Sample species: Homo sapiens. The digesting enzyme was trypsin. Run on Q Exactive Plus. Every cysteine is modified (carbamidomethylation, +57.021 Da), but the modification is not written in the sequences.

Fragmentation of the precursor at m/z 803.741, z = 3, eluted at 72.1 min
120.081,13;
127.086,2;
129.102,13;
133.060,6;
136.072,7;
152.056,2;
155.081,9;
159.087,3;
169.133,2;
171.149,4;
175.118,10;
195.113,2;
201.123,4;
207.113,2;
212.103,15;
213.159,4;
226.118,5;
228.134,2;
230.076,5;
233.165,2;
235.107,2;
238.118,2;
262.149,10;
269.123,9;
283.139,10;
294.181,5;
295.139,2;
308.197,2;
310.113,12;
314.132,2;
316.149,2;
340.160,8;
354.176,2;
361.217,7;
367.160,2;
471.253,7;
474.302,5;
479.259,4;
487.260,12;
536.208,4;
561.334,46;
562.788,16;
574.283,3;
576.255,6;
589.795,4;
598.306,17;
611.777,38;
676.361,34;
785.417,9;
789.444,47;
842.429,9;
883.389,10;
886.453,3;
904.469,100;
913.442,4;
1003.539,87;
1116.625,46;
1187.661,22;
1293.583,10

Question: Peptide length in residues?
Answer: The peptide is 22 residues long.

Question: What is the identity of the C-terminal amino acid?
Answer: Arginine [R].

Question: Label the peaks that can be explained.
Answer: y1 at 175.118, y2 at 262.149, y3 at 361.217, y4 at 474.302, y5 at 561.334, y6 at 676.361, y7 at 789.444, y8 at 904.469, y9 at 1003.539, y10 at 1116.625, y11 at 1187.661, b2 at 310.113, b4 at 536.208, b7 at 883.389, b10 2+ at 576.255, b11 2+ at 611.777, b12 at 1293.583, y8-H2O at 886.453, b7-H3PO4 at 785.417, b8-H3PO4 at 842.429, b11-H3PO4 2+ at 562.788, b12-H3PO4 2+ at 598.306, int. GP-CO at 127.086, int. GP at 155.081, int. SL at 201.123, int. SF-CO at 207.113, int. PN at 212.103, int. LV at 213.159, int. SF at 235.107, int. GPN at 269.123, int. PNA at 283.139, int. PES at 314.132, int. LDS at 316.149, int. GPNA at 340.160, int. PNAA at 354.176, int. PESFL at 574.283, immonium F at 120.081

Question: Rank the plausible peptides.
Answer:
1. KT(ph)PESFLGPNAALVDLDSLVSR: 95%